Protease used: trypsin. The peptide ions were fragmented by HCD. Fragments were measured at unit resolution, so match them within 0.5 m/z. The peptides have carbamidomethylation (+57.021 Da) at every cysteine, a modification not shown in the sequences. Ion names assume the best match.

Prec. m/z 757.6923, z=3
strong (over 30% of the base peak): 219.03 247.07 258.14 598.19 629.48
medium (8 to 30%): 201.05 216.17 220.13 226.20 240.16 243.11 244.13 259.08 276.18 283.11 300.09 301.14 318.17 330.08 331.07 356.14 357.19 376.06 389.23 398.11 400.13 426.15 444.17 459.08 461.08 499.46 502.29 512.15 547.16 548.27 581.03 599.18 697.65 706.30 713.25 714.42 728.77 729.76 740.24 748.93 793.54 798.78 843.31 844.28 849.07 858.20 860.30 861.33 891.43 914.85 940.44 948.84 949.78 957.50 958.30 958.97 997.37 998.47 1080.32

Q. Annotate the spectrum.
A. 330.08 (y3-NH3); 426.15 (b4-H2O); 444.17 (b4); 461.08 (y4); 598.19 (y5); 599.18 (y5+i); 629.48 (y10^2); 706.30 (b12^2); 713.25 (y6); 714.42 (y6+i); 728.77 (y12^2); 793.54 (y13^2); 843.31 (y7-NH3); 860.30 (y7); 861.33 (y7+i); 914.85 (y15^2); 997.37 (y8); 998.47 (y8+i)

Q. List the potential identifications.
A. LGWSLEEAKPYHFDHNGDR
Reliability: very strong